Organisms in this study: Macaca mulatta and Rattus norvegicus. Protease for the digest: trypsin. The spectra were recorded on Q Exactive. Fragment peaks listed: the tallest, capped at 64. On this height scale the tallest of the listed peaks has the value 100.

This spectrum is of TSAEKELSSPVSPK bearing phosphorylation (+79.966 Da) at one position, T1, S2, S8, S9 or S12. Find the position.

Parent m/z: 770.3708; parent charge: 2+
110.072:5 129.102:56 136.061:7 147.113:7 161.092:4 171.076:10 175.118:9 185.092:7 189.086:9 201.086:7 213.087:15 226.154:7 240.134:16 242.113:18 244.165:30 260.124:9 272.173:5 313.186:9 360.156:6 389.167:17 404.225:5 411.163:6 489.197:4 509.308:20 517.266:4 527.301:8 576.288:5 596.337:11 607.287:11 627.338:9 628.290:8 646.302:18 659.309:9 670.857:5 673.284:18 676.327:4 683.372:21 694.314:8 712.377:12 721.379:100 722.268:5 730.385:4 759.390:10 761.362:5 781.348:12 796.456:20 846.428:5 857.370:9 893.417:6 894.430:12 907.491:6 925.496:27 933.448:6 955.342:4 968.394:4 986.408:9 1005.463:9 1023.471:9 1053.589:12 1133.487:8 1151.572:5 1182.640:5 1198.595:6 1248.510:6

y3 at 411.163, y5 at 607.287 and b9 at 933.448 can be matched with the modification on S12, but not with it on S9. Judged by y3 at 411.163, y5 at 607.287 and y6 at 694.314, the fit is to S12 and not to S8. The observation of b4 at 389.167, b6 at 646.302 and y7 at 781.348 is consistent with S12 and inconsistent with S2. The modified site is S12, giving TSAEKELSSPVS(ph)PK.

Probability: 99%
Interpreted peaks: 147.11 = y1 | 244.17 = y2 | 411.16 = y3 | 607.29 = y5 | 694.31 = y6 | 781.35 = y7 | 894.43 = y8 | 1023.47 = y9 | 1151.57 = y10 | 576.29 = y10++ | 676.33 = y12++ | 189.09 = b2 | 260.12 = b3 | 389.17 = b4 | 517.27 = b5 | 646.30 = b6 | 759.39 = b7 | 846.43 = b8 | 933.45 = b9 | 129.10 = y1-H2O | 226.15 = y2-H2O | 313.19 = y3-H3PO4 | 509.31 = y5-H3PO4 | 596.34 = y6-H3PO4 | 683.37 = y7-H3PO4 | 796.46 = y8-H3PO4 | 925.50 = y9-H3PO4 | 1005.46 = y9-H2O | 1053.59 = y10-H3PO4 | 527.30 = y10-H3PO4++ | 1182.64 = y11-H3PO4 | 627.34 = y12-H3PO4++ | 670.86 = y13-H3PO4++ | 171.08 = b2-H2O | 242.11 = b3-H2O | 628.29 = b6-H2O | 1198.60 = b12-H3PO4 | 161.09 = a2 | 721.38 = parent-H3PO4++ | 761.36 = parent-H2O++ | 185.09 = internal SP | 201.09 = internal AE